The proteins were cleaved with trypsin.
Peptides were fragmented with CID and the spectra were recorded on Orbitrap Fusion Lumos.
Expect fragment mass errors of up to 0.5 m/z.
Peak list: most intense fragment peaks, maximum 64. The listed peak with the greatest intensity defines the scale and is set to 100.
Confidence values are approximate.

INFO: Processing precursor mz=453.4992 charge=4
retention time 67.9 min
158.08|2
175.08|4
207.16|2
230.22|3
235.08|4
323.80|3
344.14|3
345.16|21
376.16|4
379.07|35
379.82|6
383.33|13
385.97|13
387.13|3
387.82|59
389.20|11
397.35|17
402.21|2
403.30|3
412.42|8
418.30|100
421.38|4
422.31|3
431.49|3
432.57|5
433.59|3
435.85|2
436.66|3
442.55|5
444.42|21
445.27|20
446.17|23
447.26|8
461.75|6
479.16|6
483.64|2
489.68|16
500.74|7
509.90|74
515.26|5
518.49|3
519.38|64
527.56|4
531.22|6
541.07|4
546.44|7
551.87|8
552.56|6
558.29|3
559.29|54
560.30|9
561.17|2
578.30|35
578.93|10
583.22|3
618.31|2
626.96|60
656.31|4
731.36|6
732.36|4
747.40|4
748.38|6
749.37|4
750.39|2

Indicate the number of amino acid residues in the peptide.
Number of residues: 12.

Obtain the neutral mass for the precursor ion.
It comes to 1809.968 Da, via (m/z − 1.00728) × 4.

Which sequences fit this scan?
(+229.16)-DTLPHEDQGK(+229.16)GR (high, 99%)

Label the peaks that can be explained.
y1+ (175.08), y5++ (387.82), y7++ (509.90), y8++ (578.30), y8+++ (385.97), y9++ (626.96), y11+++ (489.68), b1+ (345.16), b2+ (446.17), b3+ (559.29), b4+ (656.31), b5++ (397.35), b7++ (519.38), a2+ or y9+++ (418.30), b2+ M+1 (447.26), b3+ M+1 (560.30)